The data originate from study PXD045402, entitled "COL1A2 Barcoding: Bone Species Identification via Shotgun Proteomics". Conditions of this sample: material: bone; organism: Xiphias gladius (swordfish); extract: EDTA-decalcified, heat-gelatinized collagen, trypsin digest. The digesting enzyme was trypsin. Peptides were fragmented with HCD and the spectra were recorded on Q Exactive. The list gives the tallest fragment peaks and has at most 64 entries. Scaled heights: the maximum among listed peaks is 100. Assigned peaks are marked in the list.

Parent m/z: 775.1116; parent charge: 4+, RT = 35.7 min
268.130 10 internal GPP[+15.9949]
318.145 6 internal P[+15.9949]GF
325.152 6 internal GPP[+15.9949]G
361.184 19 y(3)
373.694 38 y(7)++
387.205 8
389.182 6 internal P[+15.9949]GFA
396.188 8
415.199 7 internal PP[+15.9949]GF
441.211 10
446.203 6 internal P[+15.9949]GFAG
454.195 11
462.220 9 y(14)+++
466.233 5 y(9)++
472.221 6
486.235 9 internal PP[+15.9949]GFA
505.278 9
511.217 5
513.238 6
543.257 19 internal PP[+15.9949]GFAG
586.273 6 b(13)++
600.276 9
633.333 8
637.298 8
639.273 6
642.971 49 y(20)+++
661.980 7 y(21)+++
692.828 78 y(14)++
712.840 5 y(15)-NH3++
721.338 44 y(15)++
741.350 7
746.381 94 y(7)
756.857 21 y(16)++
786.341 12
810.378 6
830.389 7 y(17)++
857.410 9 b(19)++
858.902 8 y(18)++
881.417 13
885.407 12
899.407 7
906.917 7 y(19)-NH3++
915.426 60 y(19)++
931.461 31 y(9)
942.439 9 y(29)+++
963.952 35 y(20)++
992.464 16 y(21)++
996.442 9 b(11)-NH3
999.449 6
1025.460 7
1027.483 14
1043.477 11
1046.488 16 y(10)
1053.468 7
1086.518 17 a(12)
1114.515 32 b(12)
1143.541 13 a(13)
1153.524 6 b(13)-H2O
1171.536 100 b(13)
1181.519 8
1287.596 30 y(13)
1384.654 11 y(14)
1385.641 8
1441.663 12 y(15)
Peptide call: GASGERGEVGP[+15.9949]TGPP[+15.9949]GFAGPPGSDGQTGARGER - very low, 30%
Observed mass: 3096.417 Da